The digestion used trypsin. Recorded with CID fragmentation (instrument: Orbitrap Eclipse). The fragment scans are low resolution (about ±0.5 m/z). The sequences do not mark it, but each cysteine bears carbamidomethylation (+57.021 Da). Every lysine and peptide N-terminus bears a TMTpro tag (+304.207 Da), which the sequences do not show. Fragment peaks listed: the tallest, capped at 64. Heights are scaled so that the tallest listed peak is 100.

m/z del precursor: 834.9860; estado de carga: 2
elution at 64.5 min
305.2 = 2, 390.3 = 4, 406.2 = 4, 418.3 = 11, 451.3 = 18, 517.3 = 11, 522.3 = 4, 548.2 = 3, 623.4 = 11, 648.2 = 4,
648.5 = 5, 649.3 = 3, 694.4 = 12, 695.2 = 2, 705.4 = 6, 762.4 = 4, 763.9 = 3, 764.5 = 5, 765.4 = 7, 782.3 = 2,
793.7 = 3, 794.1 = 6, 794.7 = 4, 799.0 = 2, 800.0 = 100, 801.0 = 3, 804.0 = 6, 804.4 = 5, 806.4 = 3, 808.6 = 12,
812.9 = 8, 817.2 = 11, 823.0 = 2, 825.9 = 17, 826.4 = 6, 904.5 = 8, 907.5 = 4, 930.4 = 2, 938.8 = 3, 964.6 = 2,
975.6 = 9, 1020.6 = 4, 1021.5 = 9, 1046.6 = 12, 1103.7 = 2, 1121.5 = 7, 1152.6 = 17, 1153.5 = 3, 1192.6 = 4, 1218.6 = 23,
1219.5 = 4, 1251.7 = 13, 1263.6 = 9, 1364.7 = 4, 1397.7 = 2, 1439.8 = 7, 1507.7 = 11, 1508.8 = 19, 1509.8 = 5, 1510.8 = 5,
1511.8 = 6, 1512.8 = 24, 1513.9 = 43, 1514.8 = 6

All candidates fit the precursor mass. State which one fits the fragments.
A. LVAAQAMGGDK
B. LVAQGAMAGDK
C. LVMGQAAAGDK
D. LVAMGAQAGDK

Answer: C, LVMGQAAAGDK.

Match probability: 0.99
Identified fragments: 390.3 a1 | 418.3 b1 | 451.3 y1 | 517.3 b2 | 623.4 y3 | 648.5 b3 | 694.4 y4 | 705.4 b4 | 765.4 y5 | 825.9 precursor-H2O²⁺ | 904.5 b6 | 964.6 y7 | 975.6 b7 | 1021.5 y8 | 1046.6 b8 | 1103.7 b9 | 1152.6 y9 | 1153.5 y9 isotope | 1218.6 b10 | 1219.5 b10 isotope | 1251.7 y10